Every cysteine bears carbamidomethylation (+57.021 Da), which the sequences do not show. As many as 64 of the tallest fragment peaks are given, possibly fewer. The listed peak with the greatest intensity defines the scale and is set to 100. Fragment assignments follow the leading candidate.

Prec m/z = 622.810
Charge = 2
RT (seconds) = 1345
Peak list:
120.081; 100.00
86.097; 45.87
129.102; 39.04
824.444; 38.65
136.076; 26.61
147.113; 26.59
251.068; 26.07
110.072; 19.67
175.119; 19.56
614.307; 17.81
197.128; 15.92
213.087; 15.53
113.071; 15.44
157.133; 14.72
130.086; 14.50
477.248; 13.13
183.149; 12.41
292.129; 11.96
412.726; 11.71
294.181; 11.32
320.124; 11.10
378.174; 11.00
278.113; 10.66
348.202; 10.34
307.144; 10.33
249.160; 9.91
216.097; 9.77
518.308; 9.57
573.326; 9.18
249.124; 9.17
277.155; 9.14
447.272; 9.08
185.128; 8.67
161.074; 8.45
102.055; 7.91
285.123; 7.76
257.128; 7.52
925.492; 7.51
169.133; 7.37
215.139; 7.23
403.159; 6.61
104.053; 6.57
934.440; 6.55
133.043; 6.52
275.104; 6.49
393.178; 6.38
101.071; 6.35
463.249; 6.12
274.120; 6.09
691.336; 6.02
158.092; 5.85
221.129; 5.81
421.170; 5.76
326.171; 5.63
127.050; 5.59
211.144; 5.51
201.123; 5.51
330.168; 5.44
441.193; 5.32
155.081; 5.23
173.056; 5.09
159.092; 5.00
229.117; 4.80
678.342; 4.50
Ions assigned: Imm-L/I 86.10 | Imm-H 110.07 | Imm-F 120.08 | y1-H2O 129.10 | y1-NH3 130.09 | Imm-C(cam) 133.04 | y1 147.11 | b2 173.06 | int. PL-CO 183.15 | int. PL 211.14 | int. FT-CO 221.13 | int. FT 249.12 | a3 292.13 | y2 307.14 | b3 320.12 | int. PLH 348.20 | a4 393.18 | b4-H2O 403.16 | y7++ 412.73 | b4 421.17 | int. PLHV 447.27 | y8++ 463.25 | y4 477.25 | int. PLHVA 518.31 | y5 614.31 | int. PLHVAC 678.34 | y7 824.44 | y8 925.49
Call: N[Deamidated]GFTPLHVACK
Probability correct: 0.98
Modifications: deamidation on N1; Calculated monoisotopic mass: 1243.6019 Da; Explained intensity: 58%; Cleavages seen: 7 of 10; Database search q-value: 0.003; Precursor neutral mass: 1243.605 Da; Residues whose order the peaks leave open: N1-G2, P5-L6, V8-A9

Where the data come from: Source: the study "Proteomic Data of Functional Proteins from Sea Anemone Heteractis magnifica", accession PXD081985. Proteins of the sea anemone Heteractis magnifica tentacle and column were profiled by integrating transcriptome and shotgun proteomics to catalogue venom and functional protein families. This deposit holds tissue proteome runs; the tissues were compared descriptively. Tissue lysed in urea buffer with protease inhibitors, 10 kDa ultrafiltration, TCEP reduction, iodoacetamide alkylation, acetone precipitation, trypsin digestion, C18 desalting; Easy-nanoLC 1200 with Q Exactive Plus, positive mode, HCD data-dependent acquisition. Conditions of this sample: organism: Heteractis magnifica; material: tentacle tissue. Digestion enzyme: trypsin. Fragmentation technique: HCD.